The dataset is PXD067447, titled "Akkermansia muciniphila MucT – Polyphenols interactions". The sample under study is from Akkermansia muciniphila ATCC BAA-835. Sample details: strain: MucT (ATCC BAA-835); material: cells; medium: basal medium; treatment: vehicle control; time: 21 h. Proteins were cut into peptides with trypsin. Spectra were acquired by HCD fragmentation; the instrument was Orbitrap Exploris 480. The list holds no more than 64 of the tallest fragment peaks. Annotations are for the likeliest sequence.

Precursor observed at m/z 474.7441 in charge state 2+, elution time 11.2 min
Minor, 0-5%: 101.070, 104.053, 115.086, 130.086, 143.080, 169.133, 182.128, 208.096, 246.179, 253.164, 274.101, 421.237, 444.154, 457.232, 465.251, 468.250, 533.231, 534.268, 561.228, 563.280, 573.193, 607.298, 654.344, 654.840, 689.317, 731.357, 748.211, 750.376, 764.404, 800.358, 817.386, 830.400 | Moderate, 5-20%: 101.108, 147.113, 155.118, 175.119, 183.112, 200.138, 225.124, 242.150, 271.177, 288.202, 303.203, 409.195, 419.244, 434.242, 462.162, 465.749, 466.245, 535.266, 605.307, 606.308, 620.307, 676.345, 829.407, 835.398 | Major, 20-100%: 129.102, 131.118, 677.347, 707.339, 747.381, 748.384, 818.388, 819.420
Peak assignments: 707.339 [y(7)] | 129.102 [y(1)-H2O] | 409.195 [y(8)-H2O 2+] | 242.150 [b(2)] | 434.242 [y(4)] | 835.398 [y(8)] | 620.307 [y(6)] | 147.113 [y(1)] | 225.124 [b(2)-NH3] | 303.203 [y(3)] | 101.108 [immonium K] | 246.179 [y(2)] | 130.086 [y(1)-NH3] | 101.070 [immonium Q] | 817.386 [y(8)-H2O] | 274.101 [internal-SGE] | 563.280 [y(5)] | 104.053 [immonium M]
Leading candidate: LQSGEMGVK - 99%
Modifications: none
Elemental formula: C39H69N11O14S
Calculated monoisotopic mass: 947.4746 Da
Precursor mass error: -1.0 ppm
Intensity explained: 36%
Bonds covered: 8 of 8
Precursor neutral mass: 947.474 Da
Order not fixed by the main ion series: none
Apparently also in the isolation window: KAAAADMLR [z=2] - 175.119 [y(1)] | 200.138 [b(2)] | 271.177 [b(3)] | 288.202 [y(2)] | 419.244 [y(3)] | 534.268 [y(4)] | 605.307 [y(5)] | 676.345 [y(6)] | 747.381 [y(7)]